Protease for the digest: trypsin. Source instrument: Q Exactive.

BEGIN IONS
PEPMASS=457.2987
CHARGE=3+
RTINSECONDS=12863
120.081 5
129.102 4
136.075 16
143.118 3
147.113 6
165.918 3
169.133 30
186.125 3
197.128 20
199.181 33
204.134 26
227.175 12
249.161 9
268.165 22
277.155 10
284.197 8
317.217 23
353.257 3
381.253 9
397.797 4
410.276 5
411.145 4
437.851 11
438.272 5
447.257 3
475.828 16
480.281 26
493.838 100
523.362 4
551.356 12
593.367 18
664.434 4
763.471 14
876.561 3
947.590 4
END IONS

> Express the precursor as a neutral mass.
(m/z − 1.00728) × 3 = 1368.874 Da.

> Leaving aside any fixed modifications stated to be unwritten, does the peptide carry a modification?
Modifications to report: none.

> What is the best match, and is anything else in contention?
LLPVALGLLYLGK
Confidence: very strong

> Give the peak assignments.
199.181 a2
204.134 y2
480.281 y4
317.217 y3
268.165 internal PVA
593.367 y5
136.075 Imm-Y
763.471 y7
551.356 internal PVALGL
227.175 b2
381.253 internal LPVA
284.197 internal VAL
147.113 y1
438.272 internal PVALG
129.102 y1-H2O
947.590 y9
664.434 b7
447.257 internal GLLY
876.561 y8
186.125 y2-H2O

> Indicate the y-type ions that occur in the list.
y1, y2, y3, y4, y5, y7, y8 and y9.